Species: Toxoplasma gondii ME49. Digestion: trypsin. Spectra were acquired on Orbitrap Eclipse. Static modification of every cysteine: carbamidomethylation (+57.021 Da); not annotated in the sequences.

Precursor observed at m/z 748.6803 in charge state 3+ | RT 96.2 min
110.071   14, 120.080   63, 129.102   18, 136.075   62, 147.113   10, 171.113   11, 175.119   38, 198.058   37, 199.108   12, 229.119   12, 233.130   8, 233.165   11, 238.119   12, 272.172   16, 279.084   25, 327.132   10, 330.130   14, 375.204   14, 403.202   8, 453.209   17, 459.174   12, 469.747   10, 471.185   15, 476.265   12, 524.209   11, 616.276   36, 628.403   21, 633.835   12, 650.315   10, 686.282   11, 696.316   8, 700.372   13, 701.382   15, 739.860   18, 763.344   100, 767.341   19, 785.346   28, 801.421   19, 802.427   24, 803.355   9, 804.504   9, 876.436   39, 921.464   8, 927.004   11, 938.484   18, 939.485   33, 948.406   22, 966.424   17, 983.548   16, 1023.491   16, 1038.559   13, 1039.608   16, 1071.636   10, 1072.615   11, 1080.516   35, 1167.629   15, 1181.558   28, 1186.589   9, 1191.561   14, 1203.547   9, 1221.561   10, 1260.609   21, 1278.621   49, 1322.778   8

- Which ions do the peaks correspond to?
  - y(1) +R, 175.119
- y(3) +YD, 453.209
- y(4) +Y, 616.276
- y(5) +F, 763.344
- y(6) +I, 876.436
- y(7) +F, 1023.491
- y(8) +G, 1080.516
- y(9) +T, 1181.558
- y(10) +P, 1278.621
- b(10), 803.355
- b(11) +Y, 966.424
- b(14) +PTG, 1221.561
- y(10)-H2O, 1260.609
- b(4)-H2O, 327.132
- b(6)-H2O, 471.185
- b(9)-H2O, 686.282
- b(10)-H2O, 785.346
- b(11)-H2O, 948.406
- b(14)-H2O, 1203.547
- int PT-CO, 171.113
- int PT, 199.108
- int PTGF, 403.202
- imm. F, 120.080
- imm. Y, 136.075

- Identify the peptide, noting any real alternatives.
  AGTDGSAGSVYPTGFIFYYDR
Chance of being right: 99%

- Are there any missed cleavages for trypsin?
  None.

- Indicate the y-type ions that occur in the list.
  y1, y3, y4, y5, y6, y7, y8, y9 and y10.